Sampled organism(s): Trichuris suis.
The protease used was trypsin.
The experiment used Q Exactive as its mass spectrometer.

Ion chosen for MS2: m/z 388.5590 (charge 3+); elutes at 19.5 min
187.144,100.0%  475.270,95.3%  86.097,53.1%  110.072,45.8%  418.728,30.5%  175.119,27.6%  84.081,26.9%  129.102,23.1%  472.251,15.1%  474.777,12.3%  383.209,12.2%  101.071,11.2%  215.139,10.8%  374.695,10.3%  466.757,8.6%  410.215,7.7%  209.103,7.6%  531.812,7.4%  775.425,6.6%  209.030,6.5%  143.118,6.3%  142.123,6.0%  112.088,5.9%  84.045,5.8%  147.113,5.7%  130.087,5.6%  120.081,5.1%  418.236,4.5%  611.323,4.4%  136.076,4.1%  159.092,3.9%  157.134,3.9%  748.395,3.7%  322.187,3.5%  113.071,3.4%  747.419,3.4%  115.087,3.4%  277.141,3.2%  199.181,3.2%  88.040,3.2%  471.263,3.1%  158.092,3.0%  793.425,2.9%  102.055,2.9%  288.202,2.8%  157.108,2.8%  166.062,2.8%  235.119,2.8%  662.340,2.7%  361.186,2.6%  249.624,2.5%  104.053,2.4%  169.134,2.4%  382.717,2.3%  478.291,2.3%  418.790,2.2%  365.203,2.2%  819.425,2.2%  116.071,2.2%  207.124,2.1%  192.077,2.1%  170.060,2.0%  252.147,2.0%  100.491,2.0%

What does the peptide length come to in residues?
10 residues in total.

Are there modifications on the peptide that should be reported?
Yes. Modification entry: deamidation on Q9.

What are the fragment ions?
y1+ +R 175.119, y4+ +PAQ[Deamidated] 472.251, y6++ +HR 383.209, y7++ +A 418.728, y8++ +I 475.270, y9++ +I 531.812, b2+ +TI 215.139, y1-H2O+ 157.108, y1-NH3+ 158.092, y5-NH3+ 611.323, y6-NH3++ 374.695, y7-NH3+ 819.425, y7-NH3++ 410.215, y8-NH3++ 466.757, a2+ 187.144, internal-AH 209.103, internal-IAH 322.187, internal-AHR 365.203, internal-IAHR 478.291, imm L/I 86.097, imm H 110.072, imm R-NH3 112.088

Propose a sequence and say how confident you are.
TIIAHRPAQ[Deamidated]R
Probability: 95%

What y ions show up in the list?
y1, y4, y6, y7, y8 and y9.

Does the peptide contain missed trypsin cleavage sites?
The peptide contains none.

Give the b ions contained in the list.
b2.

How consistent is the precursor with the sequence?
Calculation gives m/z 388.5596, hence an error of -1.6 ppm.